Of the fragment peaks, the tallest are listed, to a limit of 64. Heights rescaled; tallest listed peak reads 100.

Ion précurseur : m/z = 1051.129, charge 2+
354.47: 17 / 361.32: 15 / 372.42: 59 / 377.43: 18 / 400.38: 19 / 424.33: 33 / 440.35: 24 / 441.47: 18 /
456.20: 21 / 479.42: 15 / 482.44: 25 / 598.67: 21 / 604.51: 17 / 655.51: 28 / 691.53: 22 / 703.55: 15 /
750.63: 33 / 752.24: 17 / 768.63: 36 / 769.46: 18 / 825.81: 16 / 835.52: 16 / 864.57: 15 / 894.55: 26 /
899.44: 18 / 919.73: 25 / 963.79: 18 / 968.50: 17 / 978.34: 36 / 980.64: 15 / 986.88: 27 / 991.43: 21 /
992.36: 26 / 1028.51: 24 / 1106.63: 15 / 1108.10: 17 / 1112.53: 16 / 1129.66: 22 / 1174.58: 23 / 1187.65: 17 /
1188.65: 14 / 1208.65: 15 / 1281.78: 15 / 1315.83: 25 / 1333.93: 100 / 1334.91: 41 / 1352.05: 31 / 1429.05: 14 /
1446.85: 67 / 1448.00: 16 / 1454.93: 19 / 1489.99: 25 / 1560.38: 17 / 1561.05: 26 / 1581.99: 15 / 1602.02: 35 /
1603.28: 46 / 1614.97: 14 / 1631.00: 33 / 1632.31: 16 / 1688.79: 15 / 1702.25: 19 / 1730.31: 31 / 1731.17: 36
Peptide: SKLAAAILGGIDQIHIKPGAK [99%]
Formula: C95H165N27O26 | Theoretical neutral mass: 2100.2419 Da | Matched intensity: 49% | Cleavages seen: 10 of 20 | Residues the ladder does not order: S1-A4, A6-I7, G10-I11, D12-I14, H15-I16, P18-A20
What each peak is: y(13) at 1333.93, y(14) at 1446.85, y(4) at 372.42, y(13)+i at 1334.91, b(8) at 768.63, b(20)^2 at 978.34, b(17)+i at 1731.17, b(16) at 1602.02, y(16) at 1631.00, y(7) at 750.63, b(14) at 1352.05, b(17) at 1730.31, b(7) at 655.51, y(5)-H2O at 482.44, y(13)-H2O at 1315.83, y(17) at 1702.25, b(4) at 400.38, b(8)+i at 769.46, y(4)-H2O at 354.47, b(9) at 825.81, y(14)+i at 1448.00, b(10)-H2O at 864.57, y(10) at 1106.63, y(14)-H2O at 1429.05

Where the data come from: The biological source of the sample is Gallus gallus. The study uses SILAC-based quantitative proteomics to characterise the protein composition of the mitotic chromosome scaffold in chicken cells. Heavy-labelled (Arg10/Lys8) and light samples are mixed and measured together, so each run holds several conditions. Peptides were produced with trypsin as the protease. Instrument | LTQ Orbitrap Velos. Expect fragment mass errors of up to 0.5 m/z.